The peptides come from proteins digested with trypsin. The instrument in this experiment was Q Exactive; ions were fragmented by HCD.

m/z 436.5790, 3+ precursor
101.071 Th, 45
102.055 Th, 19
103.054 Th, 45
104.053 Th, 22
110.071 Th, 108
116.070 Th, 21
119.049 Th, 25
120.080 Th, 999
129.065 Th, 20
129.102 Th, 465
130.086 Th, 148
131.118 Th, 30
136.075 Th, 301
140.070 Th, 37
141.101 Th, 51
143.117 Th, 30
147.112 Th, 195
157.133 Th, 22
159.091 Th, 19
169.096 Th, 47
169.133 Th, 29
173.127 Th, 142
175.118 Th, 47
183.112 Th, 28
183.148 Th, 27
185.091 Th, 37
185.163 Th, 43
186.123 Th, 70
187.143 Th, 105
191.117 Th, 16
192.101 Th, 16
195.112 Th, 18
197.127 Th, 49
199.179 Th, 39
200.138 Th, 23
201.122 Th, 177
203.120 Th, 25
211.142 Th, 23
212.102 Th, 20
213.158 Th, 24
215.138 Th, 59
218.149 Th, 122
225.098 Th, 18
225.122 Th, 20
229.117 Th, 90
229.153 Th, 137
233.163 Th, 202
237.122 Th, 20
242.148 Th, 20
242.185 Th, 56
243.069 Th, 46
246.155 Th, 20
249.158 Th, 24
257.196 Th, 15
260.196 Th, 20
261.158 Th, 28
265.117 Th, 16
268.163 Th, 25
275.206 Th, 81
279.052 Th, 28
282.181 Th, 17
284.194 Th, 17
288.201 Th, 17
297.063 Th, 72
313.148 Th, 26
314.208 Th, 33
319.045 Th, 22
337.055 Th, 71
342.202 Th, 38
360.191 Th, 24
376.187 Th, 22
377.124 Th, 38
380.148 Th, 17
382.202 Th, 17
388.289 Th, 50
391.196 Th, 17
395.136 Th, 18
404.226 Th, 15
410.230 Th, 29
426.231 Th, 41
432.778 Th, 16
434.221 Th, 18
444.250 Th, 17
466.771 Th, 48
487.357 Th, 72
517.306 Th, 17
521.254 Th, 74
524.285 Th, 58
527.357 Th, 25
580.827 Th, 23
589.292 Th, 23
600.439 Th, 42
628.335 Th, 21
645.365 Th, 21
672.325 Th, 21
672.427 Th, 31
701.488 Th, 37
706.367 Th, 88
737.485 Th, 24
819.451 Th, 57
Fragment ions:
- 102.055: Imm-E
- 120.080: Imm-F
- 129.102: y1-H2O+
- 130.086: y1-NH3+
- 147.112: y1+
- 200.138: y2-H2O+
- 201.122: y2-NH3+
- 218.149: y2+
- 233.163: a2+
- 261.158: b2+
- 342.202: internal LDL
- 376.187: b3+
- 410.230: y7++
- 434.221: y4+
- 466.771: y8++
- 521.254: y5+
- 524.285: y9++
- 580.827: y10++
- 706.367: y6+
- 819.451: y7+
Suggested sequence: FLDLIK(cam)SSEAK [90%]
Modifications: carbamidomethylation on K6
Molecular formula: C59H98N14O19
Calculated mass: 1306.7133 Da
Explained intensity: 47%
Backbone bonds with an ion: 9 of 10
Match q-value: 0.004
Neutral mass: 1306.715 Da
Stretches of unproven order: S8-E9